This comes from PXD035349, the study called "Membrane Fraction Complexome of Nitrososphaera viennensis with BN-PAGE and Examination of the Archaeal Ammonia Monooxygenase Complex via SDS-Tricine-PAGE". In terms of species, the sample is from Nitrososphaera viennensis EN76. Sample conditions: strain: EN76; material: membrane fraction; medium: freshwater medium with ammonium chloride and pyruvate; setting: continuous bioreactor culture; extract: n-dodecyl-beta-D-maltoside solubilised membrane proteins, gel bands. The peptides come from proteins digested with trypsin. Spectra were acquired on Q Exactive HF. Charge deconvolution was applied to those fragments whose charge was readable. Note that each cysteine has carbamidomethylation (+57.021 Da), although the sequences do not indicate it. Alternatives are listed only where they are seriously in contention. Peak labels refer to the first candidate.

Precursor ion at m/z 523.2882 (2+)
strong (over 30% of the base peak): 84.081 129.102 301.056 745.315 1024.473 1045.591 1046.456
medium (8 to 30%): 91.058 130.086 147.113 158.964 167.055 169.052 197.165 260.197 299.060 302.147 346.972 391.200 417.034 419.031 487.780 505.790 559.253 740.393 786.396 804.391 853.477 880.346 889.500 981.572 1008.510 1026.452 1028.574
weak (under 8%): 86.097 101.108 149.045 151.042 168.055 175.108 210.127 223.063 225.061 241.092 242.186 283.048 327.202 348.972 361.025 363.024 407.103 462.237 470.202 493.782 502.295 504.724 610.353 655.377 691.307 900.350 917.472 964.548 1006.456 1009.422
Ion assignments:
| m/z | ion |
|---|---|
| 84.081 | immonium K-17 |
| 86.097 | immonium L/I |
| 101.108 | a(1) |
| 129.102 | y(1)-18 |
| 130.086 | y(1)-17 |
| 147.113 | y(1) |
| 242.186 | b(2) |
| 327.202 | y(3)-64 |
| 391.200 | y(3) |
| 462.237 | y(4) |
| 559.253 | y(5)-18 |
| 655.377 | b(6) |
| 691.307 | y(6) |
| 740.393 | y(7)-64 |
| 804.391 | y(7) |
| 853.477 | y(8)-64 |
| 917.472 | y(8) |
Putative peptide: KILNDAPM[Oxidation]K, probability 0.90
Modifications: oxidation on M8 | Calculated monoisotopic mass: 1044.5638 Da | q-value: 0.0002 | Source protein: (R)-citramalate synthase (cimA, A0A060HCK4) | Location: 395-403 | Organism: Nitrososphaera viennensis